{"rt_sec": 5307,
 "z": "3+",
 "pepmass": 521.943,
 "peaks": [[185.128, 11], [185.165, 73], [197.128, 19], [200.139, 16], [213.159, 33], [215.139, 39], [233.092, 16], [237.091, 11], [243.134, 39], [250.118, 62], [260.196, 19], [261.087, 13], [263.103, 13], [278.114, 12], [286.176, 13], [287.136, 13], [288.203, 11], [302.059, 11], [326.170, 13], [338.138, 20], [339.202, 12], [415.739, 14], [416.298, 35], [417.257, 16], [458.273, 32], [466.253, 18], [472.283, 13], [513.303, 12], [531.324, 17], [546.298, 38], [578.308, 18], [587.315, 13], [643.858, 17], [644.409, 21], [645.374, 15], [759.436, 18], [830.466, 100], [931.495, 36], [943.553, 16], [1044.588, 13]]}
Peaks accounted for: 417.257 (y4), 546.298 (y5), 645.374 (y6), 931.495 (y9), 466.253 (y9++), 1044.588 (y10), 587.315 (y11++), 643.858 (y12++), 278.114 (b2), 578.308 (y11-H2O++), 261.087 (b2-NH3), 250.118 (a2), 287.136 (TGQ internal)
Best hit: NYLELTGQVEGGRK (99%)
PTMs: none | Molecular formula: C67H110N20O23 | Calculated monoisotopic mass: 1562.8053 Da | Share of listed intensity explained: 30% | Cleavages seen: 7 of 13 | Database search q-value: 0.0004 | Source protein: site-specific DNA-methyltransferase (adenine-specific) (mod, Q8KDY6)

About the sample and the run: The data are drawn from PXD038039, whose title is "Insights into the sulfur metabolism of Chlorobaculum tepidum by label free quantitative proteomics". organism=Chlorobaculum tepidum TLS. Experimental condition: material: whole cell lysate; time: 40 hours post incubation. Enzymatic digestion was performed using trypsin. Fragment ions were generated by HCD.